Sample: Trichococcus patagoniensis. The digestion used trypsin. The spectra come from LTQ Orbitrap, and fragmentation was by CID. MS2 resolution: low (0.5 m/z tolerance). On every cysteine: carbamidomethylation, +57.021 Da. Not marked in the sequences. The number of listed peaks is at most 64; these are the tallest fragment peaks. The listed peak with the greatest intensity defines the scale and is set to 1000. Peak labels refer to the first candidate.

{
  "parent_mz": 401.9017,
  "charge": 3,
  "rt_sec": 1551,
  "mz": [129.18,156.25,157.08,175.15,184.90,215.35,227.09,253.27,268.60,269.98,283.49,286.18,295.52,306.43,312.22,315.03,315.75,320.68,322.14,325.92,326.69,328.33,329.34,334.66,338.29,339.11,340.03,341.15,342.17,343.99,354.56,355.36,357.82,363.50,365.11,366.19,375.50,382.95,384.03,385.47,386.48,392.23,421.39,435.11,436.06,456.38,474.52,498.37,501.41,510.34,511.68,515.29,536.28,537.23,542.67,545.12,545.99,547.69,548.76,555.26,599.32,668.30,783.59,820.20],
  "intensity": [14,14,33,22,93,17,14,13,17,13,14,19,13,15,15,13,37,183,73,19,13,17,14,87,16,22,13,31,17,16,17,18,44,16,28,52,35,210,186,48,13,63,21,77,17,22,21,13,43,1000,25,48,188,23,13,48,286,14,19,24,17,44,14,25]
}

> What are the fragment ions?
y1 175.15, b2 184.90, y2 322.14, b7(2+) 334.66, b4-H2O 366.19, b8-H2O(2+) 382.95, b8(2+) 392.23, y8(2+) 474.52, y9(2+) 510.34, b10(2+) 515.29, y4 536.28, y4 isotope 537.23, y10(2+) 545.99, b6 555.26, b7 668.30, y7 820.20

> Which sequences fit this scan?
LAAKNGIDVFR
How sure: very strong

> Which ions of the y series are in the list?
y1, y2, y4, y7, y8, y9 and y10.